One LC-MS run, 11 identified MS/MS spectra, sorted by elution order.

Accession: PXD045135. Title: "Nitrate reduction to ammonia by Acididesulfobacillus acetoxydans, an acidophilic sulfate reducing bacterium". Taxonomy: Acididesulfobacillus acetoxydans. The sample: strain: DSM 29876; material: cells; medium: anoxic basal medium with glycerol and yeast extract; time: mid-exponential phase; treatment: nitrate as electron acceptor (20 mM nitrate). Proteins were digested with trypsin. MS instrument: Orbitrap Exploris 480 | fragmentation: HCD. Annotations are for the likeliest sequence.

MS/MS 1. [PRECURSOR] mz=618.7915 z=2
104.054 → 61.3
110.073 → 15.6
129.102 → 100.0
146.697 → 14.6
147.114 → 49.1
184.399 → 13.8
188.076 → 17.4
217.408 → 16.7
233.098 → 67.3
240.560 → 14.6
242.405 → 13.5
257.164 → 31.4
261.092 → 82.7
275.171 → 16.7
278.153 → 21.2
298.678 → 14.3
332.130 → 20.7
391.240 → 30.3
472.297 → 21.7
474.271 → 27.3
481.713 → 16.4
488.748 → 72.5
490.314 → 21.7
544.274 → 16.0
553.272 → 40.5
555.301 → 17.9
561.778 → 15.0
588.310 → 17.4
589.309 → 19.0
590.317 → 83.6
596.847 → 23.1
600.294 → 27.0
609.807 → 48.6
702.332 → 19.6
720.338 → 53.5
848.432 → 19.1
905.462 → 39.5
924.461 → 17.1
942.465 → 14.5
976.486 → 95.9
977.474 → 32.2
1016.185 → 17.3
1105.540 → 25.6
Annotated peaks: y1 +K (147.11), y2 +Q (275.17), y4 +QA (474.27), y6 +MD (720.34), y7 +K (848.43), y8 +G (905.46), y9 +A (976.49), y9^2 (488.75), y10 +E (1105.54), y10^2 (553.27), b2 +ME (261.09), b3 +A (332.13), b9^2 (481.71), y1-18 (129.10), y2-18 (257.16), y6-18 (702.33), y10-18^2 (544.27), a2 (233.10), imm. M (104.05)
Putative peptide: MEAGKMDQAQK - 99%
Formula: C49H85N15O18S2
Protein match: Interconverting Keto-and Enol-Groups (DEACI_1564, A0A8S0W887)
Observed mass: 1235.568 Da
Order not shown by the fragments: M6-D7, Q8-A9

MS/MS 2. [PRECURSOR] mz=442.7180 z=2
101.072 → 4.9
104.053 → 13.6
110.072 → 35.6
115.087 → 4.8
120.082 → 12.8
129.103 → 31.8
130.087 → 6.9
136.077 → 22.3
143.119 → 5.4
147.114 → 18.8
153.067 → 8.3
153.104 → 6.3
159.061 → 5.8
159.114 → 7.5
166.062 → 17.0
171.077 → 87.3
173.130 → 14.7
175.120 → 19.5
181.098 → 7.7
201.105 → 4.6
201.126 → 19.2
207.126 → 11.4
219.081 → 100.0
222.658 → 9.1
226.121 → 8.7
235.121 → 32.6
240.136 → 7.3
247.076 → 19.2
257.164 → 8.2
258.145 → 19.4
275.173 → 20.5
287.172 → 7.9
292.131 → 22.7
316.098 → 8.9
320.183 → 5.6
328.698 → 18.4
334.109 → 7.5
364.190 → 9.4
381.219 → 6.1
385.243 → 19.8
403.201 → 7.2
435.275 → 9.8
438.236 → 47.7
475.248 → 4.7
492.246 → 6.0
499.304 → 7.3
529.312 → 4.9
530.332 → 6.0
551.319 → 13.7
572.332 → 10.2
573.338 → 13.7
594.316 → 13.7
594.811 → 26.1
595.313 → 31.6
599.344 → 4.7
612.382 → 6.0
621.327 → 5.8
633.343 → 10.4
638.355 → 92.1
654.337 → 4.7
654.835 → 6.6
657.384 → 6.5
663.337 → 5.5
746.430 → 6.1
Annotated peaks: y1 +K (147.11), y2 +Q (275.17), y3 +Y (438.24), y4 +I (551.32), y5 +S (638.36), b2 +DM (247.08), b3 +S (334.11), y1-18 (129.10), y1-17 (130.09), y2-18 (257.16), y2-17 (258.15), y5-17 (621.33), b3-18 (316.10), a2 (219.08), int SIY (364.19), int SIYQ (492.25), imm. Q (101.07), imm. M (104.05), imm. Y (136.08)
Putative peptide: DMSIYQK - 99%
Formula: C38H61N9O13S
Protein match: Methyl-accepting chemotaxis (MCP) signaling domain protein (DEACI_0269, A0A8S0VVJ5)
Observed mass: 883.421 Da
Order not shown by the fragments: D1-M2

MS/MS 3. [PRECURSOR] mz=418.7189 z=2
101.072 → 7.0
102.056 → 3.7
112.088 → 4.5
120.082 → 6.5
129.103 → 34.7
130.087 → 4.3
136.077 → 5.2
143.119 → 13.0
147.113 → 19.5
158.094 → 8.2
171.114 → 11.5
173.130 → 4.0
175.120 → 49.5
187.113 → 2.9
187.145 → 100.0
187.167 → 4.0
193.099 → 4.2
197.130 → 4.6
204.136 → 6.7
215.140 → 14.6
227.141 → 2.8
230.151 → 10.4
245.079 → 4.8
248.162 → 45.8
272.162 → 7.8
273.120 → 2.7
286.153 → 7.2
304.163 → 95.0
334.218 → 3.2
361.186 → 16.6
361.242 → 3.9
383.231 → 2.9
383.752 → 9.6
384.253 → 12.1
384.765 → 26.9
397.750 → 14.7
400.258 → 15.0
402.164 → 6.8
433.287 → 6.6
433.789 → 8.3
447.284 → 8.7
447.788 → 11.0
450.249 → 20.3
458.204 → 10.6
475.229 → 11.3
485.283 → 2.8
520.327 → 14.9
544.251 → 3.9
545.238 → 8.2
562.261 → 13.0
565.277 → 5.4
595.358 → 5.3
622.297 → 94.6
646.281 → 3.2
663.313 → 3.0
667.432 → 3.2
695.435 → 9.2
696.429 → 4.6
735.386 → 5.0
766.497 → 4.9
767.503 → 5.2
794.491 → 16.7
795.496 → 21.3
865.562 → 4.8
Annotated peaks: y1 +R (175.12), y3 +FQ (450.25), y4 +D (565.28), y5 +G (622.30), y6 +L (735.39), b2 +TL (215.14), b3 +G (272.16), y1-17 (158.09), y2-17 (286.15), b2-18 (197.13), a2 (187.15), imm. Q (101.07), imm. R-17 (112.09), imm. F (120.08)
Putative peptide: TLGDFQR - 99%
Formula: C36H57N11O12
Protein match: Phenylacetate-coenzyme A ligase (DEACI_0825, A0A8S0XCR7)
Observed mass: 835.423 Da
Order not shown by the fragments: F5-Q6
Apparently also in the isolation window: AKERPLVVLTSNGER (4+), giving y2 (304.16), y3 (361.19), y4 (475.23), b4 (485.28), y5 (562.26), y6 (663.31), b7 (794.49)

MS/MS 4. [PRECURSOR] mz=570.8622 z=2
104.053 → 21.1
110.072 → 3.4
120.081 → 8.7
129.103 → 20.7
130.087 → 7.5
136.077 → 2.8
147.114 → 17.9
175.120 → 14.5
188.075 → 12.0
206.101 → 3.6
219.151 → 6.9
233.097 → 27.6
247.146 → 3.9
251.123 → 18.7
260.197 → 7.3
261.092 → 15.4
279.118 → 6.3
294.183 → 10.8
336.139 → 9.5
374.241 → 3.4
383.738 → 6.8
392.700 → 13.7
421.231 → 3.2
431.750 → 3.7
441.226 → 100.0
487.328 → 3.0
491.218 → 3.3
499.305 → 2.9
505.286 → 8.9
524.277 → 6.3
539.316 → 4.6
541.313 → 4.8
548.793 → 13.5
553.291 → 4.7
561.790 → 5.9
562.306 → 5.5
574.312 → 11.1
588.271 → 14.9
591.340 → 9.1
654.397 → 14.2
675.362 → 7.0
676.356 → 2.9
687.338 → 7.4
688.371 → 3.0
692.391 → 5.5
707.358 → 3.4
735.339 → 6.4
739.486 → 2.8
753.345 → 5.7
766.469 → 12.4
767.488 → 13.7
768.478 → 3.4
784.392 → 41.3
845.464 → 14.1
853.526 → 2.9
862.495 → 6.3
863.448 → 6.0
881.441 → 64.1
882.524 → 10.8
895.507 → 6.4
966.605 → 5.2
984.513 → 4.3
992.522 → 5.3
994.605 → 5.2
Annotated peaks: y1 +K (147.11), y2 +L (260.20), y3 +N (374.24), y4 +L (487.33), b5 (541.31), b6 +L (654.40), b7 +L (767.49), b9 +NL (994.61), y1-18 (129.10), y1-17 (130.09), a7 (739.49)
Putative peptide: GREVVLLNLK - 90%
Formula: C51H93N15O14
Protein match: Ribosomal silencing factor RsfS (rsfS, A0A8S0WKI3)
Observed mass: 1139.710 Da
Order not shown by the fragments: G1-V5
Apparently also in the isolation window: MFGLTPYRR (2+), giving y1 (175.12), b2 (279.12), b3 (336.14), y4 (591.34), y5 (692.39), y7 (862.50)

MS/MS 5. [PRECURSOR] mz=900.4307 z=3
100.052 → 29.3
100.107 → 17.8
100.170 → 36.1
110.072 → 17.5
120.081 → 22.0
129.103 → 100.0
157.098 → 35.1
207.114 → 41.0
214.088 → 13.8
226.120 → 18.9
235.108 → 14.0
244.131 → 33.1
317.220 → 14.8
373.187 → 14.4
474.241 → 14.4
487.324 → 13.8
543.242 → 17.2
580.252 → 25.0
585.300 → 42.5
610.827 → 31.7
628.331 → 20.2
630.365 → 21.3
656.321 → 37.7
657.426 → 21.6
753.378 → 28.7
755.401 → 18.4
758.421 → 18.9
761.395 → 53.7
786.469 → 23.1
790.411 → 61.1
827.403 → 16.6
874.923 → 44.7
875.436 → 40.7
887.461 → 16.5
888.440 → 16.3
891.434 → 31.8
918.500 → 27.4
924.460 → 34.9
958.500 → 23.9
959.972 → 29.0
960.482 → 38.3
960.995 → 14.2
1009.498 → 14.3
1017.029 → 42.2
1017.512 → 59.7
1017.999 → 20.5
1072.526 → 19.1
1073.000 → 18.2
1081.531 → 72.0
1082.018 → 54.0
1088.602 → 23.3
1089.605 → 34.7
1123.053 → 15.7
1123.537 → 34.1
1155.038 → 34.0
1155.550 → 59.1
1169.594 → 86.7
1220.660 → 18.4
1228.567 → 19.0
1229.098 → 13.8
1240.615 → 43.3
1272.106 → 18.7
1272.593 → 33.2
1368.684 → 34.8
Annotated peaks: y3 +GLK (317.22), y6 +GQQ (630.37), y7 +Q (758.42), y8 +E (887.46), y9 +A (958.50), y10 +N (1072.53), y11 +P (1169.59), y11^2 (585.30), y12 +A (1240.62), y14 +GA (1368.68), y15^2 +H (753.38), y17^2 +GW (874.92), y18^2 +V (924.46), y19^2 +A (959.97), y21^2 +EN (1081.53), y22^2 +M(ox) (1155.04), y23^2 +F (1228.57), y24^2 +S (1272.11), b2 +GV (157.10), b3 +S (244.13), y21-17^2 (1073.00), b3-18 (226.12), b4-18 (373.19), a2 (129.10), int SF-28 (207.11), int SF (235.11), imm. H (110.07), imm. F (120.08), y19^2 13C (960.48)
Putative peptide: GVSFM(ox)ENAVGWHGAAPNAEQGQQGLK - 99%
Formula: C116H175N35O38S
Protein match: 1-deoxy-D-xylulose-5-phosphate synthase (DEACI_0331, A0A8S0WKY8)
Observed mass: 2698.270 Da
Order not shown by the fragments: G1-V2, E6-N7, G10-W11, G13-A14, G21-Q23, G24-K26

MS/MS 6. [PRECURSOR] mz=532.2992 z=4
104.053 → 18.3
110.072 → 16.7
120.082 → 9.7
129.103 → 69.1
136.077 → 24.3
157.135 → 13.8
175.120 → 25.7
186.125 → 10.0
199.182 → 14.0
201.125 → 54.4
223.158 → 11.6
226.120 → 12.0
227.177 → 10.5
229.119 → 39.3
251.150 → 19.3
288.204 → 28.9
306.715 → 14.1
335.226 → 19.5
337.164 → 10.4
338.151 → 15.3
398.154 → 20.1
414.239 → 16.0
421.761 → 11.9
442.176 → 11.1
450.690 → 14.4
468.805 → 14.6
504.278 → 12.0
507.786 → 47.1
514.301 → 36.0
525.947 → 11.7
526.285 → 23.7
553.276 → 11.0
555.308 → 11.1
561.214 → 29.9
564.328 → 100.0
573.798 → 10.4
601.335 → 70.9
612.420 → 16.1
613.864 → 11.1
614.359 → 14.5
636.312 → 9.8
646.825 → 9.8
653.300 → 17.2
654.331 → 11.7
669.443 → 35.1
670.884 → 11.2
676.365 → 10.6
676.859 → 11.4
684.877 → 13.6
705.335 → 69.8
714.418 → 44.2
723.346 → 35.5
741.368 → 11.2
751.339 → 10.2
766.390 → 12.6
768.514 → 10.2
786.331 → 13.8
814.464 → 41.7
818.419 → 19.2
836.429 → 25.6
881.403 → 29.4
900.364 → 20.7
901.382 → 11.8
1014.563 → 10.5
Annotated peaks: y1 +R (175.12), y5 (612.42), y5^2 (306.72), y6 +G (669.44), y6^2 (335.23), y7 +V (768.51), y9^2 +PA (468.81), imm. M (104.05), imm. F (120.08)
Putative peptide: LPFMKPSGNMSPAVGPVIKR - 90%
Formula: C96H160N26O24S2
Protein match: CRISPR-associated protein TM1802 (DEACI_0127, A0A8S0Y048)
Observed mass: 2125.168 Da
Order not shown by the fragments: L1-S11, P12-A13, P16-K19
Apparently also in the isolation window: MEHYPQNVLGDKLSPELR (4+), giving y2 (288.20), b3 (398.15), y4 (514.30), b4 (561.21), y5 (601.34), y6 (714.42), b6 (786.33), y9 (1014.56)

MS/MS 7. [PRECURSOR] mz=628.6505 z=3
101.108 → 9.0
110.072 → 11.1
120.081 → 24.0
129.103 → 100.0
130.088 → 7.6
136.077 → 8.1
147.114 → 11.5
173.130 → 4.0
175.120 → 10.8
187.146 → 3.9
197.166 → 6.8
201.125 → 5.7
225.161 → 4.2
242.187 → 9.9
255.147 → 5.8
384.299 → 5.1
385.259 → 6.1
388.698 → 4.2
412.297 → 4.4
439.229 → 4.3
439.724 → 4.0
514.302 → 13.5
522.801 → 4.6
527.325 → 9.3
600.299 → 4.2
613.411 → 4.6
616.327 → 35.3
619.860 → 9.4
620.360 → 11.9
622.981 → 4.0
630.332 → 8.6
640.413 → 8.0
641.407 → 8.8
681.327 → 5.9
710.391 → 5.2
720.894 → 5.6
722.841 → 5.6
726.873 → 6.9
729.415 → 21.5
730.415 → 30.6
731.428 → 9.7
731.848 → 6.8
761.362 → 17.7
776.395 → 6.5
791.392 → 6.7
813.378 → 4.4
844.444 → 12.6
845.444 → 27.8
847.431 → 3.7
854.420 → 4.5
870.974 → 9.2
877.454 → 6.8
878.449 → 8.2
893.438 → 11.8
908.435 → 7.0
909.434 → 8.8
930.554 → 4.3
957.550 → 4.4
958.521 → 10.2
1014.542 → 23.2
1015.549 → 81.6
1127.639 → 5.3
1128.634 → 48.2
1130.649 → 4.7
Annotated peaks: y1 +K (147.11), y6 (776.40), y6^2 (388.70), y7 +T (877.45), y7^2 (439.23), b7 (761.36), b8 +F (908.44), y1-18 (129.10), y1-17 (130.09), y8-18 (958.52), b13-17^2 (722.84), precursor-17^3 (622.98), imm. K (101.11), imm. H (110.07), imm. F (120.08), imm. Y (136.08)
Putative peptide: RVGFEGDFVTHDTYLK - 90%
Formula: C86H126N22O26
Protein match: Aminopeptidase YpdF (DEACI_2490, A0A8S0WGS5)
Observed mass: 1882.930 Da
Order not shown by the fragments: R1-D7, H11-L15
Apparently also in the isolation window: KLGLDIPMNVR (2+), giving y1 (175.12), b2 (242.19), b4 (412.30), b5 (527.33), y5 (616.33), y6 (729.42), y7 (844.44), y9 (1014.54)

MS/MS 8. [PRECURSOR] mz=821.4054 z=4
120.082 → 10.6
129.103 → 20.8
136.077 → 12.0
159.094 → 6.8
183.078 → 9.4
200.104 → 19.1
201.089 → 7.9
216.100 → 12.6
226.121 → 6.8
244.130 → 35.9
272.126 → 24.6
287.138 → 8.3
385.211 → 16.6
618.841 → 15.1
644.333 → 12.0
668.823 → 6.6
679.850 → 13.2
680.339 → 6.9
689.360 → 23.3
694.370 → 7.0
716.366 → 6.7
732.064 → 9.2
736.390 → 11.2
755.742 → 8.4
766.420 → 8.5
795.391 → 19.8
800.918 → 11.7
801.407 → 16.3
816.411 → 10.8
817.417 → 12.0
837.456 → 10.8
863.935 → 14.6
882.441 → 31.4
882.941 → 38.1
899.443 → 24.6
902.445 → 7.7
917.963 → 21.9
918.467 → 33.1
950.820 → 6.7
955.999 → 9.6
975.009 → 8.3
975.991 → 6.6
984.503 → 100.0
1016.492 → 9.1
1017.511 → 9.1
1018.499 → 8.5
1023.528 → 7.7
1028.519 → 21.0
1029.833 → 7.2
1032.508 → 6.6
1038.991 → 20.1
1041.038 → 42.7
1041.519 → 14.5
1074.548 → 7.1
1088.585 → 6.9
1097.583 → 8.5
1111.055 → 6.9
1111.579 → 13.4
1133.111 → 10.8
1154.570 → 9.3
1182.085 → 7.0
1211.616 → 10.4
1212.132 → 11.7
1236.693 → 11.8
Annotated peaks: y11^2 (679.85), y12^2 +L (736.39), y13^2 +E (800.92), y14^2 +Y (882.44), y15^2 +A (917.96), y19^2 (1111.06), y20^2 +S (1154.57), y27^3 (1028.52), b2 +AQ (200.10), b3 +S (287.14), b23^3 (816.41), b2-17 (183.08), b20-18^2 (1074.55), imm. F (120.08), imm. Y (136.08), y14^2 13C (882.94), y15^2 13C (918.47)
Putative peptide: AQSFDQGKLSGTDIAYELLQSHGRPMNYR - 90%
Formula: C142H220N42O46S
Protein match: RNAP delta factor (DEACI_0385, A0A8S0W1R3)
Observed mass: 3281.592 Da
Order not shown by the fragments: A1-Q2, F4-L9, G11-I14, L19-G23, R24-R29

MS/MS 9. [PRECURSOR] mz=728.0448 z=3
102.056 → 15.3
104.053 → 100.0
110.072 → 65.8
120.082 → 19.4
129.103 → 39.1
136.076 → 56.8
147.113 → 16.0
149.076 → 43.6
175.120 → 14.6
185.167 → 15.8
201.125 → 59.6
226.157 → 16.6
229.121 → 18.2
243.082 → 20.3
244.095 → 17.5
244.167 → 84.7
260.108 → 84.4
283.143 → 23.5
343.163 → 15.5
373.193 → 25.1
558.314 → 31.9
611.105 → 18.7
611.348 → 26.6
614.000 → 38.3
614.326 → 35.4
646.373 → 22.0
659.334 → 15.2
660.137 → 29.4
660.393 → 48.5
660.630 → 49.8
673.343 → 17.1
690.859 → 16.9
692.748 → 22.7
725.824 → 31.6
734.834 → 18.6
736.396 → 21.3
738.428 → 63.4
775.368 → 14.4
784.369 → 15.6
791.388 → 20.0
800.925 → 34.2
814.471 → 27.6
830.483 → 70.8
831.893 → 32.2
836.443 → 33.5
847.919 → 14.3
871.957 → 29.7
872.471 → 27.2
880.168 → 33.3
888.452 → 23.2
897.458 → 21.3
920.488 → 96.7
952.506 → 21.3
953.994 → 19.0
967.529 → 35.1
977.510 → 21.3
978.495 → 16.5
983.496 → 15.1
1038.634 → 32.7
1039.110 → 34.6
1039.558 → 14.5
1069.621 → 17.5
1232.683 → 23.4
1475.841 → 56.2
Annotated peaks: y1 +R (175.12), y10^2 (558.31), y13^2 +QID (736.40), y14^2 +E (800.93), y15^2 +A (836.44), y16^2 +A (871.96), y17^2 +P (920.49), y18^2 +N (977.51), b2 +DI (229.12), b3 +N (343.16), a2 (201.13), imm. E (102.06)
Putative peptide: DINPAAEQIDGLVREETVGR - 90%
Formula: C91H152N28O34
Protein match: Diguanylate cyclase (GGDEF) domain protein (DEACI_0182, A0A8S0XA81)
Observed mass: 2181.113 Da
Order not shown by the fragments: D1-I2, Q8-D10, G11-G19

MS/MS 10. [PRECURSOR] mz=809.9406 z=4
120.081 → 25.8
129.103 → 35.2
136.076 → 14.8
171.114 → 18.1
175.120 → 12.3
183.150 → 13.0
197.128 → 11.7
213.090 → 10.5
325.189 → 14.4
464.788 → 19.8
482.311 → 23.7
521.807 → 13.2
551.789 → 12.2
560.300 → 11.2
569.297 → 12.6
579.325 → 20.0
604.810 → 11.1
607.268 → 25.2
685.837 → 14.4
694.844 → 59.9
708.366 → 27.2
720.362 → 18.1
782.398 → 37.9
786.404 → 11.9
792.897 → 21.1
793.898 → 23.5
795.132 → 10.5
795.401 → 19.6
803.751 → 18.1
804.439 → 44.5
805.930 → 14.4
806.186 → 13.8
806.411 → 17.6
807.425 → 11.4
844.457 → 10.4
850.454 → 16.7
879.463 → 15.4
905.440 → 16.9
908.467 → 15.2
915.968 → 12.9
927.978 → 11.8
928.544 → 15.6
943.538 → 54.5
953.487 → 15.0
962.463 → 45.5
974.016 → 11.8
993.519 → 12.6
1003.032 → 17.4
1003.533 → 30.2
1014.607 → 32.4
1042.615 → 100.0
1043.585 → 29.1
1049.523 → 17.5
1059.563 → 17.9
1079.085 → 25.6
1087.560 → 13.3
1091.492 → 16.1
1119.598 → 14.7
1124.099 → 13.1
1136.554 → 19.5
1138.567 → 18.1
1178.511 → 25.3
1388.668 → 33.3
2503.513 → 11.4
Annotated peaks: y1 +R (175.12), y5 (579.33), y6 +E (708.37), y7 +V (807.43), y8 +T (908.47), y17^2 (953.49), y18^2 +V (1003.03), y19^2 +I (1059.56), b6 (795.40), b9 +PVQ (1119.60), b9^2 (560.30), y16-18^2 (915.97), b9-17^2 (551.79), imm. F (120.08), imm. Y (136.08), y18^2 13C (1003.53)
Putative peptide: IFKENYPVQIVGVNLKEEPMTVEGFLSR - 90%
Formula: C148H234N36O43S
Protein match: Peroxiredoxin (DEACI_2586, A0A8S0Y3B6)
Observed mass: 3235.733 Da
Order not shown by the fragments: I1-Y6, P7-Q9, G12-M20, G24-S27
Apparently also in the isolation window: VLVRVDFNVPLSEGGQITDDTR (3+), giving y5 (607.27), b8 (943.54), y10 (1091.49), y13 (1388.67)

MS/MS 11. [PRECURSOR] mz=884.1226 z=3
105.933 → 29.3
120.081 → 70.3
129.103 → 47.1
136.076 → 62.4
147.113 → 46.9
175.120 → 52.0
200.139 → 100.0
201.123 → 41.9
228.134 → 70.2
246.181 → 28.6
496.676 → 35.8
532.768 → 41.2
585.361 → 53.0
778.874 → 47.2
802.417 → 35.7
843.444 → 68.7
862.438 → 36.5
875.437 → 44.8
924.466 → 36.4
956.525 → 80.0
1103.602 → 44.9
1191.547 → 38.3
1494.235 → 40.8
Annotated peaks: y1 +K (147.11), y2 +V (246.18), y5 +PEL (585.36), y7 +EE (843.44), y8 +L (956.53), y9 +F (1103.60), y14^2 (875.44), b2 +NI (228.13), y1-18 (129.10), a2 (200.14), int VT (201.12), imm. F (120.08), imm. Y (136.08)
Putative peptide: NIGYGVVTPQLEEM(ox)FLEEPELVK - 90%
Formula: C120H188N26O39S
Protein match: Stage IV sporulation protein A (DEACI_2607, A0A8S0Y3G1)
Observed mass: 2649.346 Da
Order not shown by the fragments: N1-I2, G3-P9, Q10-M14, P19-L21